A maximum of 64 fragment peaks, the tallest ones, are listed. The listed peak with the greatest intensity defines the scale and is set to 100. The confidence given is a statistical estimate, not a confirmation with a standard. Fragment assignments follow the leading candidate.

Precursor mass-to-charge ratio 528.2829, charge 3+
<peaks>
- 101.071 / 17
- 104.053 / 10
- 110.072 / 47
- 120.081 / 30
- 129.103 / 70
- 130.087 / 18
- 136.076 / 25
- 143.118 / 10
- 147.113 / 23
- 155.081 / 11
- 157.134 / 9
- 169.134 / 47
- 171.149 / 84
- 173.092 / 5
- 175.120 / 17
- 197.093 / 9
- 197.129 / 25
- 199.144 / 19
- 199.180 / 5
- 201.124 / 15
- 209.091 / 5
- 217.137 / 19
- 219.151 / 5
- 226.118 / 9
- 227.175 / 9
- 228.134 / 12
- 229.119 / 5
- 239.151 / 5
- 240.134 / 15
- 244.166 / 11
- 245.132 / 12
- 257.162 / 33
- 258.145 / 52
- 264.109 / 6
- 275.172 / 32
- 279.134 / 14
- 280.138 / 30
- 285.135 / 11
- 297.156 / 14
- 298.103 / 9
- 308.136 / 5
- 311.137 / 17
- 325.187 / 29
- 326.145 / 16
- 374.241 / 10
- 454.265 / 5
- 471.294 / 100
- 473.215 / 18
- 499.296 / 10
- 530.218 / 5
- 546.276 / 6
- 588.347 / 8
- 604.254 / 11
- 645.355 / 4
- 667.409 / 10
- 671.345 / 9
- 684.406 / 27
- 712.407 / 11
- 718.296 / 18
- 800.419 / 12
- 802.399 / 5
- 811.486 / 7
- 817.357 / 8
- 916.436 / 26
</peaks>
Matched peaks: 147.113 y1; 275.172 y2; 374.241 y3; 471.294 y4; 667.409 y6; 199.144 b2; 671.345 b6; 802.399 b7; 916.436 b8; 129.103 y1-H2O; 130.087 y1-NH3; 257.162 y2-H2O; 258.145 y2-NH3; 454.265 y4-NH3; 171.149 a2; 169.134 internal-PV-CO; 197.129 internal-PV; 228.134 internal-VQ; 285.135 internal-HF; 308.136 internal-STH-H2O; 325.187 internal-PVQ; 326.145 internal-STH; 473.215 internal-STHF; 530.218 internal-HFMN; 101.071 imm. Q; 104.053 imm. M; 110.072 imm. H; 120.081 imm. F
Proposed peptide: VVSTHFMNPVPVQK (confidence 0.99)
Mods: none | Molecular formula: C72H115N19O19S | Precursor mass error: -4.3 ppm | Matched intensity: 65% | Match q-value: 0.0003 | Protein match: 3-hydroxybutyryl CoA dehydrogenase (NCU09553, Q7S2A8) | Residues: 169-182 | Species: Neurospora crassa | Neutral mass: 1581.827 Da | Residues the ladder does not order: S3-F6, P9-V10

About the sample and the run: Sample source (organism): Neurospora crassa. Recorded for this sample: strain: FGSC 2489; genotype: wild type; medium: Vogel's salts, pre-grown on 2% sucrose; treatment: D-galacturonic acid + L-rhamnose; dose: 1 mM each; time: 2 minute. Proteolysis was carried out with trypsin. Analysis was carried out on Q Exactive.